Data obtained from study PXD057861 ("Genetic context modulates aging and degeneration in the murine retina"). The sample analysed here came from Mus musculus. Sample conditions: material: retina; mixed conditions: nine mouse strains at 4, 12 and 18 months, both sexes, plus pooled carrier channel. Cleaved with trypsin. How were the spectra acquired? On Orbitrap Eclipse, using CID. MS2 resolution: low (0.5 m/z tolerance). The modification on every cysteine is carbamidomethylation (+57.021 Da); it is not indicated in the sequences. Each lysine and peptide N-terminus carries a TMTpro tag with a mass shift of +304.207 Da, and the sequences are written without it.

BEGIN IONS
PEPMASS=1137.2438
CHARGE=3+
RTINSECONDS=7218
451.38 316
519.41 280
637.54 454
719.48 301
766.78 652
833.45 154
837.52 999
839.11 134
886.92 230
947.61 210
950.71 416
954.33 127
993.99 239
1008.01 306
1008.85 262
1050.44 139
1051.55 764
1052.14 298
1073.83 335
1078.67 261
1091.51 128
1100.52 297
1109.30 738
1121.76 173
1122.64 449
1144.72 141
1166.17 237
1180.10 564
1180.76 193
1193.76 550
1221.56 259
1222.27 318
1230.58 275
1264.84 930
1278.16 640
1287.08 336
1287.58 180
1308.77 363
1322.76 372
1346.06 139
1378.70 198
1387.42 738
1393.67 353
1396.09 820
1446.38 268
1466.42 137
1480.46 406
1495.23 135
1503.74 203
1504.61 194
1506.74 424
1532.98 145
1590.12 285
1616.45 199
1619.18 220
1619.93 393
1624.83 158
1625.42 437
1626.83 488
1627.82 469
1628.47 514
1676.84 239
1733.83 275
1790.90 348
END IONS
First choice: VDTVNNMADELINSGHSDAATIAEWK
Assignment confidence: 99%
PTMs: only the fixed ones
Backbone bonds with an ion: 23 of 25
From protein: Spectrin beta chain, non-erythrocytic 1 (Sptbn1, Q62261)
Position in protein: 1755-1780
Species: Mus musculus
Annotation: 451.38 = y(1), 519.41 = b(2), 637.54 = y(2), 719.48 = b(4), 766.78 = y(3) or y(11)^2, 833.45 = b(5), 837.52 = y(4), 839.11 = y(13)^2, 947.61 = b(6), 950.71 = y(5), 1008.01 = b(16)^2, 1051.55 = y(6) or b(17)^2, 1073.83 = y(17)^2, 1078.67 = b(7), 1100.52 = b(18)-18^2 or b(18)-17^2, 1109.30 = b(18)^2, 1122.64 = y(7), 1144.72 = b(19)^2, 1180.10 = b(20)^2, 1193.76 = y(8), 1221.56 = b(21)-18^2, 1230.58 = b(21)^2, 1264.84 = b(9), 1287.08 = b(22)^2, 1308.77 = y(9), 1322.76 = b(23)^2, 1346.06 = y(22)^2, 1387.42 = b(24)^2, 1393.67 = b(10), 1396.09 = y(23)^2 or y(10), 1446.38 = y(24)^2, 1480.46 = b(25)^2, 1503.74 = y(25)^2, 1506.74 = b(11), 1532.98 = y(11), 1590.12 = y(12), 1619.93 = b(12), 1676.84 = y(13), 1733.83 = b(13), 1790.90 = y(14)